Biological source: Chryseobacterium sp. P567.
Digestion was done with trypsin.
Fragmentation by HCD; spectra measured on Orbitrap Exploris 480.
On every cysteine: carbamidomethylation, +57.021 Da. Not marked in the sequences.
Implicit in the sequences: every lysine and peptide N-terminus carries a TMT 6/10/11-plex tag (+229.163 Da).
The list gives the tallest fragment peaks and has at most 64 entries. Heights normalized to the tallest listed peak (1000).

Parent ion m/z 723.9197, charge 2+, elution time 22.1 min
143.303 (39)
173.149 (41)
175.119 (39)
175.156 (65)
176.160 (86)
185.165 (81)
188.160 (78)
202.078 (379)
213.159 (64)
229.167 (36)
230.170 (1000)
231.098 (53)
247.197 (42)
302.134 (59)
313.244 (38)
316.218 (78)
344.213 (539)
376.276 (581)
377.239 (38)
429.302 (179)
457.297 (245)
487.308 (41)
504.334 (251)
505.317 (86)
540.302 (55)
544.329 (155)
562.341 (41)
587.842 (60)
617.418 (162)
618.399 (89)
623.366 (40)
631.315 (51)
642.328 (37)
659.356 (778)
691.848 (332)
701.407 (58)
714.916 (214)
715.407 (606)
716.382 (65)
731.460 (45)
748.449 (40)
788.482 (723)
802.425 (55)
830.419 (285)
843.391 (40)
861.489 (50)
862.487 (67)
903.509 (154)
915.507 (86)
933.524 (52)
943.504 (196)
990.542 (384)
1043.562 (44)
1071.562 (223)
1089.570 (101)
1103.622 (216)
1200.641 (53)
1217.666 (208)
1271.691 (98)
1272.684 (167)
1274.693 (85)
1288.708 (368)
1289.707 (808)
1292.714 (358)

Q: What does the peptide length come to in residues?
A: A total of 9 residues.

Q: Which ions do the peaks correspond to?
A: 230.170 [whole tag]; 659.356 [b4]; 788.482 [y5]; 715.407 [parent-NH3(2+)]; 376.276 [y1]; 344.213 [b1]; 990.542 [y7]; 830.419 [b6]; 504.334 [y2]; 457.297 [b2]; 1071.562 [b8]; 1103.622 [y8]; 714.916 [parent-H2O(2+)]; 943.504 [b7]; 429.302 [a2]; 617.418 [y3]; 544.329 [b3]; 903.509 [y6]; 915.507 [a7]; 316.218 [a1]; 716.382 [b5]; 802.425 [a6]; 731.460 [y4]; 1043.562 [a8]; 487.308 [y2-NH3]; 642.328 [b4-NH3]

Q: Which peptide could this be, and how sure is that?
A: NLSDGNLQK [99%]

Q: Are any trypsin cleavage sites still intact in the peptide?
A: The peptide contains none.